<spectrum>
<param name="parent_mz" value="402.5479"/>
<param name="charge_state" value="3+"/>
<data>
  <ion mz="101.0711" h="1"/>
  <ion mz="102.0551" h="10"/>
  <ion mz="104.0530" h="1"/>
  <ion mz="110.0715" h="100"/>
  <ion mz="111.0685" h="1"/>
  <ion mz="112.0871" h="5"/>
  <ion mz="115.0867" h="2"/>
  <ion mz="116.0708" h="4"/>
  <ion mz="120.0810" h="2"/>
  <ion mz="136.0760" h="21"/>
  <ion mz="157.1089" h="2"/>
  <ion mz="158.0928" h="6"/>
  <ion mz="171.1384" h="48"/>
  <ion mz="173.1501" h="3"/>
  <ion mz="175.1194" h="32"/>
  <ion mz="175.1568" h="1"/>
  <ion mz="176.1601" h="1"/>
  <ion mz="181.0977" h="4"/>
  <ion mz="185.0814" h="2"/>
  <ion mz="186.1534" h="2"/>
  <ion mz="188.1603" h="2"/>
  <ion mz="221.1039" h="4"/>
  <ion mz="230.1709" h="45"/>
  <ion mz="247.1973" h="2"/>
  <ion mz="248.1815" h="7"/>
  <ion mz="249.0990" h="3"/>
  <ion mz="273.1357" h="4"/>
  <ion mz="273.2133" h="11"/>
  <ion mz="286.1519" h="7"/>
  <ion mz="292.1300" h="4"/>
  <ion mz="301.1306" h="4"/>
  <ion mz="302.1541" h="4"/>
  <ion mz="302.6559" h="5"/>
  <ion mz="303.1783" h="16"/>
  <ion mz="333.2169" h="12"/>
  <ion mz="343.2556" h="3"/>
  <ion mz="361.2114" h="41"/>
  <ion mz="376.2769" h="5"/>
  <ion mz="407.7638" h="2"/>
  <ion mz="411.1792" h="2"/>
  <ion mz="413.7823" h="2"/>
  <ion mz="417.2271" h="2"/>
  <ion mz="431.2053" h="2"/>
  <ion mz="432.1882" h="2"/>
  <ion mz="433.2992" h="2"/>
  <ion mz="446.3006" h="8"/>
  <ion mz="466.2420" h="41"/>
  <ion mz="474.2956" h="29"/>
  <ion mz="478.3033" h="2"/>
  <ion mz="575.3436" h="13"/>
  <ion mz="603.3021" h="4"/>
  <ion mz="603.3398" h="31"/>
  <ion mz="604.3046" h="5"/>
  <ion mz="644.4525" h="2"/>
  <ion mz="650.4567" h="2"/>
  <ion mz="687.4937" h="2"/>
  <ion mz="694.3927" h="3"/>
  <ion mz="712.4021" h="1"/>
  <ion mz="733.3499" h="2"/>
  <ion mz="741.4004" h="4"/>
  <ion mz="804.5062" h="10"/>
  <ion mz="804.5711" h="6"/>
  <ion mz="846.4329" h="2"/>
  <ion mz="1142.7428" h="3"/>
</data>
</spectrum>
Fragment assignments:
101.0711 immonium Q
102.0551 immonium E
104.0530 immonium M
110.0715 immonium H
112.0871 immonium R-17
136.0760 immonium Y
157.1089 y1-18
158.0928 y1-17
175.1194 y1
230.1709 whole tag
273.1357 internal HY-28
286.1519 y2-17
292.1300 internal YQ
301.1306 internal HY
302.1541 y4^2+
303.1783 y2
333.2169 a1
361.2114 b1
446.3006 a2
466.2420 y3
474.2956 b2
575.3436 a3
603.3021 y4
603.3398 b3
Call: (tmt)-MLEHYQR
Certainty: 99%
Formula: C50[13C]4H85N14[15N]O14S
Monoisotopic mass: 1204.6226 Da
Precursor mass error: -0.6 ppm
Protein: NEDD4-binding protein 2 (N4BP2, Q86UW6)
Order taken from the database: none

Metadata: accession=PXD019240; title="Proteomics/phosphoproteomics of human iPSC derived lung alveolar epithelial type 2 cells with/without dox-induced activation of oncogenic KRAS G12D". Sample from Homo sapiens. Sample details: strain: iPSC line with NKX2-1 GFP and SFTPC tdTomato reporters; material: iPSC-derived alveolar epithelial type 2 cells; genotype: doxycycline-inducible KRAS G12D in AAVS1; extract: whole proteome; tmt mix: doxycycline vs vehicle. Protease: trypsin. MS/MS acquired on Q Exactive HF-X. Fragment m/z values are singly charged equivalents where a charge could be assigned, and as recorded otherwise.